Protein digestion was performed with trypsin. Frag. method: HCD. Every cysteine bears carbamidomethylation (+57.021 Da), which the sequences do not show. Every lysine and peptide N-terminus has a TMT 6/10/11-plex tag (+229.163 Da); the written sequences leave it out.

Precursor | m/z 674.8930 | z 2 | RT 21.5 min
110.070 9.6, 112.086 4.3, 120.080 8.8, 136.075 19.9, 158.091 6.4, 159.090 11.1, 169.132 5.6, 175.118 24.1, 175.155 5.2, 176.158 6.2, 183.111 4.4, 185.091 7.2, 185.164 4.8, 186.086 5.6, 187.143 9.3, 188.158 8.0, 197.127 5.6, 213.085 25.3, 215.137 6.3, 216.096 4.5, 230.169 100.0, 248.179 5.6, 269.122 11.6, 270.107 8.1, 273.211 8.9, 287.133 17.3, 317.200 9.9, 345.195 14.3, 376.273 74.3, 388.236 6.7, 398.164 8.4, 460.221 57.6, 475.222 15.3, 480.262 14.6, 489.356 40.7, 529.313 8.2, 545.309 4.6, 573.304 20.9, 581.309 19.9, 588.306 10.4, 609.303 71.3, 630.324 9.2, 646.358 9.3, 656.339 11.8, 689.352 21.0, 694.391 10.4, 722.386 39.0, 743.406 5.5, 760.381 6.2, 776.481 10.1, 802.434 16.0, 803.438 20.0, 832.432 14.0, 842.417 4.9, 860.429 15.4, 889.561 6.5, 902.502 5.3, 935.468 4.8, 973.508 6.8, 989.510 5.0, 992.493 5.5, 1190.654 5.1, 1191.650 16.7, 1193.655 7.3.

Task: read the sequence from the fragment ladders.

Precursor neutral mass is 1347.771 Da (m/z 674.8930, charge state 2+).

The y series is read from the C-terminus and starts from water plus a proton (19.018):
y1 376.273: +357.255 = K(+229.16)
y2 489.356: +113.083 = L/I
y4 776.481: +287.125 = a gap (could be M + R, or T + W, in either order)
y5 889.561: +113.080 = L/I
From the last y ion to the whole peptide (MH+): 459.22 = tentatively D + D, after taking off the terminal +229.16

b ladder as read from the N-terminus, with a proton (1.007) as the base:
b1 345.195: +344.188 = D with the terminal +229.16
b2 460.221: +115.026 = D
b3 573.304: +113.083 = L/I
b5 860.429: +287.125 = a gap (could be M + R, or T + W, in either order)
b6 973.508: +113.079 = L/I
The last b ion falls 357.26 short of MH+ minus water, which corresponds to K(+229.16)

Together the steps give DDL<gap 287.125>LK, with each open stretch written as its mass. I and L are not distinguished.

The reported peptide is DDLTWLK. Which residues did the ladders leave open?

- TW: calculated 287.127, observed 287.125
Peptide mass: 1347.780 Da (calculated).

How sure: 0.98
Annotated peaks: 230.169 = intact tag, 376.273 = y1, 460.221 = b2, 489.356 = y2, 573.304 = b3, 860.429 = b5, 345.195 = b1, 832.432 = a5, 656.339 = b4-H2O, 159.090 = imm W, 776.481 = y4, 317.200 = a1, 973.508 = b6, 889.561 = y5, 842.417 = b5-H2O, 545.309 = a3